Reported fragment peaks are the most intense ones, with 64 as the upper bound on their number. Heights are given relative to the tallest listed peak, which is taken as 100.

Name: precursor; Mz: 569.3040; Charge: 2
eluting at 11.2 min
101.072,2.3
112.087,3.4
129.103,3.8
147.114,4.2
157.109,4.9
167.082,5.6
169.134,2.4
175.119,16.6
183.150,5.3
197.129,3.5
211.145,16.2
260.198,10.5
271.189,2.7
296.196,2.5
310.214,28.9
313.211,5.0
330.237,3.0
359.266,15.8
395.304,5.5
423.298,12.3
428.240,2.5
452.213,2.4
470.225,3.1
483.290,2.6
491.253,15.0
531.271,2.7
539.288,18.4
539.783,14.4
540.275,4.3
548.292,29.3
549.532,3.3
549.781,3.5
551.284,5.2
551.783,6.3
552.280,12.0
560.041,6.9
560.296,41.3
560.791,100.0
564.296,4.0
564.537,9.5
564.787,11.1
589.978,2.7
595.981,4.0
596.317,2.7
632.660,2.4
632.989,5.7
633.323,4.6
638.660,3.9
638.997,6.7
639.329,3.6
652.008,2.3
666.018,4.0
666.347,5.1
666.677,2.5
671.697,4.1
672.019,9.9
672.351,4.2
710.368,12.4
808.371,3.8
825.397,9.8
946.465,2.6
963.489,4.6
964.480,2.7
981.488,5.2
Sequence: RRDYMLQR
Chance of being right: 95%
Not ruled out: none found
Modifications: none
Calculated monoisotopic mass: 1136.5873 Da
Mass error: +5.4 ppm
Explained intensity: 41%
Bond coverage: 4 of 7
Fragment annotation: {"101.07": "imm Q", "112.09": "imm R-NH3", "157.11": "y1-H2O", "175.12": "y1", "313.21": "b2", "428.24": "b3", "491.25": "y7++", "560.30": "p-H2O++", "560.79": "p-NH3++", "710.37": "y5", "808.37": "y6-NH3", "825.40": "y6", "946.47": "b7-NH3", "963.49": "b7", "964.48": "y7-NH3", "981.49": "y7"}

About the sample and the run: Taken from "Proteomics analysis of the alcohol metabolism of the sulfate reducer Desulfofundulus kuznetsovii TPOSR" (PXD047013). Sample organism: Desulfofundulus sp. TPOSR. Sample details: strain: TPOSR (DSM 110707); genome: GCF_011393055.1; material: cells; treatment: lactate (20 mM) as electron donor; time: mid-exponential phase. Protein digestion was performed with trypsin. Instrument and fragmentation method: Orbitrap Exploris 480, HCD.